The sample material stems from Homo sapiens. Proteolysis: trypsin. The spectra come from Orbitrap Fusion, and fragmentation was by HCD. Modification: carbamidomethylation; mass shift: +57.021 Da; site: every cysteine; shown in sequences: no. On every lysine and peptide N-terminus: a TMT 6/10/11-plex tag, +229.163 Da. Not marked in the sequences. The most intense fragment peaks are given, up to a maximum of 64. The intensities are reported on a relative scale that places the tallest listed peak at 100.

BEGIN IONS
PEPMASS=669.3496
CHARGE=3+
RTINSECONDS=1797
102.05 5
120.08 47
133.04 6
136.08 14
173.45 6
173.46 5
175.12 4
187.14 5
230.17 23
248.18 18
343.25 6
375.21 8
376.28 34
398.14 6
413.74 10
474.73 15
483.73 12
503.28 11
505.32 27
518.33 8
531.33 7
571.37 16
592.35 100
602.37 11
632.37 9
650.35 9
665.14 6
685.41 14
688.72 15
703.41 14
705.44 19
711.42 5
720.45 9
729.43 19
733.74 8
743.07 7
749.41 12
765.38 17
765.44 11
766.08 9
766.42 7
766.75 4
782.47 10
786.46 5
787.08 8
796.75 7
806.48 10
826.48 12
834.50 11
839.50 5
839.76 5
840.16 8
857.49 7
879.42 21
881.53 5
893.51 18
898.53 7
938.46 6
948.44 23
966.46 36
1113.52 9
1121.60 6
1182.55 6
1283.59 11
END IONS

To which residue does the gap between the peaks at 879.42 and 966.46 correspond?
A residue mass of 87.03, that of serine (S), matches the observed gap of 87.04.

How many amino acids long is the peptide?
13 residues.

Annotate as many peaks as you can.
376.28: y_1+ +K | 505.32: y_2+ +E | 592.35: y_3+ +S | 705.44: y_4+ +I | 806.48: y_5+ +T | 893.51: y_6+ +S | 343.25: b_1+ +L | 503.28: b_2+ +C | 650.35: b_3+ +F | 765.38: b_4+ +D | 879.42: b_5+ +N | 966.46: b_6+ +S | 1113.52: b_7+ +F | 948.44: b_6-H2O+ | 1182.55: b_8-H2O+ | 1283.59: b_9-H2O+ | 938.46: a_6+ | 102.05: imm E | 120.08: imm F | 133.04: imm C(cam) | 230.17: tag ion

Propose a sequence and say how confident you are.
LCFDNSFSTISEK, probability 0.99

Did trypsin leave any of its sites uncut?
No missed cleavages.